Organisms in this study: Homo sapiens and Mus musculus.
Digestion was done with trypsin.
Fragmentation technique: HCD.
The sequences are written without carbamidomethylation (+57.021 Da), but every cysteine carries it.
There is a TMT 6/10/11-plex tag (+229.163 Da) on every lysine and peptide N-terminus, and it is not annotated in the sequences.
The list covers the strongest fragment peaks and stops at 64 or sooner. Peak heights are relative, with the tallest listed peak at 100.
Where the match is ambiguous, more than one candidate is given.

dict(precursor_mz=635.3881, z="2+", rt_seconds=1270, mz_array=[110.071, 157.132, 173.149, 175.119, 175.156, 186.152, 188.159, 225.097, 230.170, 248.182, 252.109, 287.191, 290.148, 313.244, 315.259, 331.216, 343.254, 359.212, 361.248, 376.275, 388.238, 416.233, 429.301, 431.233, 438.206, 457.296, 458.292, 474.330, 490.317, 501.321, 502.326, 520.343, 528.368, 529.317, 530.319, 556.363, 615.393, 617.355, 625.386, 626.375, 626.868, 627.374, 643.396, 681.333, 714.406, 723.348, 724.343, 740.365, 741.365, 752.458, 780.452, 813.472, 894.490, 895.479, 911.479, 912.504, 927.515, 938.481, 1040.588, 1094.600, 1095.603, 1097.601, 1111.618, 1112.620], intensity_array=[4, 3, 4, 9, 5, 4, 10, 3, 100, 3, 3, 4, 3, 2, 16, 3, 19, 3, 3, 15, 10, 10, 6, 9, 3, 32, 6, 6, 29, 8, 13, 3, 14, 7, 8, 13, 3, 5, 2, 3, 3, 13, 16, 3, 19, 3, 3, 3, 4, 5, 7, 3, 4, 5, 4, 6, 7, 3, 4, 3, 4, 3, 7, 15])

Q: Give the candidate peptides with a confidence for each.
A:
1) LNVSHNK 0.99

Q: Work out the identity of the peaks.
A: 230.170 (tag ion) | 457.296 (b2) | 490.317 (y2) | 714.406 (y4) | 343.254 (b1) | 643.396 (b4) | 315.259 (a1) | 376.275 (y1) | 528.368 (a3) | 556.363 (b3) | 627.374 (y3) | 927.515 (y6) | 780.452 (b5) | 429.301 (a2) | 752.458 (a5) | 110.071 (imm H) | 894.490 (b6) | 225.097 (internal SH) | 813.472 (y5) | 438.206 (internal NVSH) | 252.109 (internal HN) | 626.868 (precursor-NH3++) | 626.375 (precursor-H2O++) | 625.386 (b4-H2O)

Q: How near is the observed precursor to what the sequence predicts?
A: Calculation gives m/z 635.3876, hence an error of +0.8 ppm.

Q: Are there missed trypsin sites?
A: The peptide contains none.

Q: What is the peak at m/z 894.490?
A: The ion b6 gives the peak at m/z 894.490; it corresponds to the first 6 residues (LNVSHN), charge 1+.